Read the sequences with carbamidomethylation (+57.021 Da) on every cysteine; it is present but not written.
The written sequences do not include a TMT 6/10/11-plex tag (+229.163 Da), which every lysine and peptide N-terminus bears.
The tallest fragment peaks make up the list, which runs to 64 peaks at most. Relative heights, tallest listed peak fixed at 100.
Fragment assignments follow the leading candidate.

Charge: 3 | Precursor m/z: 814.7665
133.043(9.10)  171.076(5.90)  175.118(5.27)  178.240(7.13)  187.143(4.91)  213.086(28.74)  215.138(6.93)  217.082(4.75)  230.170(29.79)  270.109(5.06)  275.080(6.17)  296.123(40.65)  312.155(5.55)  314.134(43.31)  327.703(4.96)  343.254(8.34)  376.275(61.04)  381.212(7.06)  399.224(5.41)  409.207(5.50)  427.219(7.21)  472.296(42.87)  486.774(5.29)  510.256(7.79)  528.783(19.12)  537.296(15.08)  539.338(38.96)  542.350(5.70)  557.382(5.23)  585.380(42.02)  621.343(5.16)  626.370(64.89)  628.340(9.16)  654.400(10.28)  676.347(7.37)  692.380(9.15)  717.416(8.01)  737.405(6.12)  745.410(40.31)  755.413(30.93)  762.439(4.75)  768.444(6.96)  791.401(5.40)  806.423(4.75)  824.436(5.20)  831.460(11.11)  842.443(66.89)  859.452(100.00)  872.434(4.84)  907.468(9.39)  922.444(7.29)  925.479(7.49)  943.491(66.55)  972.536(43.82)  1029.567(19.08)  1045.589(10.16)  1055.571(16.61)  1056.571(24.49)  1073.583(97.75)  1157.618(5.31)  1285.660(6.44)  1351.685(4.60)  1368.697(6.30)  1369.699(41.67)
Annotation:
376.28 → y1
539.34 → y2
626.37 → y3
755.41 → y4
842.44 → y5
943.49 → y6
1056.57 → y7
1157.62 → y8
1369.70 → y10
343.25 → b1
472.30 → b2
585.38 → b3
745.41 → b4
859.45 → b5
972.54 → b6
1073.58 → b7
1285.66 → b9
737.41 → y4-H2O
824.44 → y5-H2O
925.48 → y6-H2O
1351.69 → y10-H2O
676.35 → y10-H2O^2
1055.57 → b7-H2O
1368.70 → b10-H2O
557.38 → a3
717.42 → a4
831.46 → a5
1045.59 → a7
187.14 → LT-CO internal
213.09 → PD internal
215.14 → LT internal
217.08 → DT internal
275.08 → CN internal
296.12 → TPD-H2O internal
314.13 → TPD internal
427.22 → LTPD internal
133.04 → imm(C(cam))
230.17 → intact tag
Peptide candidates:
1. LEICNLTPDTLTSESYK, probability 99%
PTMs: only the fixed ones
Calculated monoisotopic mass: 2441.2765 Da
Precursor error: +0.5 ppm
Bond coverage: 15 of 16
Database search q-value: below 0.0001

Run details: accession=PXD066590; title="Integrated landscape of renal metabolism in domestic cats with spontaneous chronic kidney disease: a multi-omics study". The sample material stems from Felis catus. Peptides were produced with trypsin as the protease. Source instrument: Orbitrap Fusion Lumos.